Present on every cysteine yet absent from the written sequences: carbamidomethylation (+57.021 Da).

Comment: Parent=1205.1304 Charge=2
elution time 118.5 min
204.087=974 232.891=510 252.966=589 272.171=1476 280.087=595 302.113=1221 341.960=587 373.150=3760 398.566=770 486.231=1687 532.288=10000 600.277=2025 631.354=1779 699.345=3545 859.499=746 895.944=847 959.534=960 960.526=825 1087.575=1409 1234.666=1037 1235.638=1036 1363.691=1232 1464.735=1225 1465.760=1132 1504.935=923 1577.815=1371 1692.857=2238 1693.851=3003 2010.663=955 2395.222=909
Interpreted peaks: 272.171 -> y2; 532.288 -> y4; 631.354 -> y5; 959.534 -> y8; 1087.575 -> y9; 1234.666 -> y10; 1363.691 -> y11; 1464.735 -> y12; 1577.815 -> y13; 1692.857 -> y14; 302.113 -> b3-H2O; 373.150 -> b4-H2O; 486.231 -> b5-H2O; 600.277 -> b6-H2O; 699.345 -> b7-H2O; 1693.851 -> y14 iso1
ID: FDGALNVDLTEFQTNLVPYPR
ID confidence: 90%
Modifications: none; Calculated monoisotopic mass: 2408.2012 Da; Precursor neutral mass: 2408.246 Da

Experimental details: Sample origin: Mus musculus. Sample details: material: brain tryptic digest; dose: 100 ng peptide injected. The peptides result from digestion with trypsin. Which instrument and fragmentation? Q Exactive and HCD.